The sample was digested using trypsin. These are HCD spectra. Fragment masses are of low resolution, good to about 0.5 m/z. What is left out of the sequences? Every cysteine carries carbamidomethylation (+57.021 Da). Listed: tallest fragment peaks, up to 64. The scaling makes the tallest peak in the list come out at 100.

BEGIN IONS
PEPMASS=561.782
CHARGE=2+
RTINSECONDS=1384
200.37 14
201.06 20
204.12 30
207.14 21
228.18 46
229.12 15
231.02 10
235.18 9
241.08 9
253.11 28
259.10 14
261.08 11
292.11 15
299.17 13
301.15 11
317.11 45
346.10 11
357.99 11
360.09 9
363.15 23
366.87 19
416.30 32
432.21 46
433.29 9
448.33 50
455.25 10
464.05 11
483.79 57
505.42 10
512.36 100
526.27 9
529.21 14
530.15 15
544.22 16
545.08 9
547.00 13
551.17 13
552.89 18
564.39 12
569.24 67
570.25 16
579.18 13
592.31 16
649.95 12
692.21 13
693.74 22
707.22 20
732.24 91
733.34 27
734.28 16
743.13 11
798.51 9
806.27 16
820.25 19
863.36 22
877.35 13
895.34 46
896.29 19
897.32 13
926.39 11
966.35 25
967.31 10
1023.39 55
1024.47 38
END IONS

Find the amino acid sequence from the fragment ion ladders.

Precursor record: m/z 561.782 | charge 2+ | neutral mass 1121.549 Da.

y series read C-terminus first; origin at water plus a proton (19.018):
y2 204.12: +185.10 = a gap that could be A + N, or G + K/Q
y3 317.11: +112.99 = L/I
y4 432.21: +115.10 = D
y5 569.24: +137.03 = H
y6 732.24: +163.00 = Y
y7 895.34: +163.10 = Y
y8 966.35: +71.01 = A
y9 1023.39: +57.04 = G
Intact peptide (MH+) less the final y ion: 99.17 = V

b series | from N-terminus | start H+ (1.007):
b? 228.18: +227.17 = a gap that could be A + R, or K/Q + V, or L/I + N
b? 806.27: +578.09 = a stretch that the mass alone does not identify
From: last b ion; to: whole peptide (MH+ - H2O); difference: 298.28 = a stretch that the mass alone does not identify

Reading, N- to C-terminus: VGAYYHDL{185.10} (unresolved stretches are given as masses). I and L are not distinguished.

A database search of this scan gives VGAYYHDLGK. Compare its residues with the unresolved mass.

GK weighs 185.116, for the gap of 185.10.
Calculated mass 1121.551 Da; observed 1121.549 Da.

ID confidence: 99%
Interpreted peaks:
512.36	y9++
732.24	y6
569.24	y5
483.79	y8++
1023.39	y9
448.33	y7++
228.18	b3
432.21	y4
895.34	y7
317.11	y3
1024.47	y9 iso1
204.12	y2
733.34	y6 iso1
966.35	y8
363.15	a4
896.29	y7 iso1
552.89	precursor-H2O++
570.25	y5 iso1
806.27	b7
299.17	y3-H2O
551.17	y5-H2O
877.35	y7-H2O
967.31	y8 iso1
433.29	y4 iso1